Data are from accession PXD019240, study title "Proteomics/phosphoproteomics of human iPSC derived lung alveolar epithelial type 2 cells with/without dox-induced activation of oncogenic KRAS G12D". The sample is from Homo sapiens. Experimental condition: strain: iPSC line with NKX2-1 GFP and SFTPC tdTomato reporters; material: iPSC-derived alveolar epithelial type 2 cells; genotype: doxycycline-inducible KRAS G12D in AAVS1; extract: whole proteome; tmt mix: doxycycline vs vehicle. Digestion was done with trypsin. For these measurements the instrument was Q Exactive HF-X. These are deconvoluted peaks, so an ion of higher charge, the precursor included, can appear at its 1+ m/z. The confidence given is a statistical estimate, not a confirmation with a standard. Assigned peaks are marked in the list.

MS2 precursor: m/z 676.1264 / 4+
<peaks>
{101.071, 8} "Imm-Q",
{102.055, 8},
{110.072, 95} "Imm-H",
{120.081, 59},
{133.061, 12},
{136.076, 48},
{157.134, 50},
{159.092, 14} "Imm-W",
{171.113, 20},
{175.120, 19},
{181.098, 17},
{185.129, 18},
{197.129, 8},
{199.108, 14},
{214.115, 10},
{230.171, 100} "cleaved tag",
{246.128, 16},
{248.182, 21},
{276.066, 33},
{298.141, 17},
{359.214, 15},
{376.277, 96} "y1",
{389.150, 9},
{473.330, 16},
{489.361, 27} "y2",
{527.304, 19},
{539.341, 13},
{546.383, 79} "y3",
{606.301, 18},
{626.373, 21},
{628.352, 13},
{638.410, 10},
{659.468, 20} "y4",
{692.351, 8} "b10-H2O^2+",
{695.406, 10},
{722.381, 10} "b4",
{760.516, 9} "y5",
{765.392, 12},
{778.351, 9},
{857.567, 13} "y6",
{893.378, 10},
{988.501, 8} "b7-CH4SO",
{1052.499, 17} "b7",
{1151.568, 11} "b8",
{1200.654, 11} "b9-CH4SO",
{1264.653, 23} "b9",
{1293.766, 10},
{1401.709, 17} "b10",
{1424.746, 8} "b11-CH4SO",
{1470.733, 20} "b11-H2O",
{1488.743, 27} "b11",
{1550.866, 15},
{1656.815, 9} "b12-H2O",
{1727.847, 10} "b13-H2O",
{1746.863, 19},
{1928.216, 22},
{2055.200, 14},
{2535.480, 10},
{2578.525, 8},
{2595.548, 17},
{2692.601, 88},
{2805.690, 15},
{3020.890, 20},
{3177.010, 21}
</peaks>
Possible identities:
- [+229.1629]-MM[+15.9949]ITSQDVLHSWAVPTLGLK[+229.1629], 0.50
- [+229.1629]-M[+15.9949]MITSQDVLHSWAVPTLGLK[+229.1629], 0.45
Positional isomers that this scan does not fully resolve.
Source protein: Cytochrome c oxidase subunit 2 (MT-CO2, P00403); Protein positions: 152-171; Species: Homo sapiens; Measured neutral mass: 2700.476 Da